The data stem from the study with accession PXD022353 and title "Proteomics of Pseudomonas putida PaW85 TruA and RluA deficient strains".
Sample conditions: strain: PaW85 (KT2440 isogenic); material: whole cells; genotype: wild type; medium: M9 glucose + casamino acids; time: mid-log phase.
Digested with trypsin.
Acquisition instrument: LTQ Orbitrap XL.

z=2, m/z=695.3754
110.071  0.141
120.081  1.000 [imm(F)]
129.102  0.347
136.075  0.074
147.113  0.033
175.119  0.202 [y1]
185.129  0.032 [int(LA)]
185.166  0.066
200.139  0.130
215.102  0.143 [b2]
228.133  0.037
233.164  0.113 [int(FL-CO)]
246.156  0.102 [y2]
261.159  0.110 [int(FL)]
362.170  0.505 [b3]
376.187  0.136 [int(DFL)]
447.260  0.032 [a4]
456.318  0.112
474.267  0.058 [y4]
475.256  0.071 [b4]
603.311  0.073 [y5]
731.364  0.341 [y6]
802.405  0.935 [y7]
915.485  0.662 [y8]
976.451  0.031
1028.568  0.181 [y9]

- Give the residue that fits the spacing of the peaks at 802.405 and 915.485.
  Taking the difference yields 113.080, in agreement with leucine or isoleucine (L/I), residue mass 113.084.

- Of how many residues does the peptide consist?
  Residue count: 12.

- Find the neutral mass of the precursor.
  Subtract 1.00728 from the m/z and multiply the result by 2: 1388.736 Da.

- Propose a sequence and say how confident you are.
  VDFLLAQEVEAR
How sure: very strong, 99%
Other possibilities: none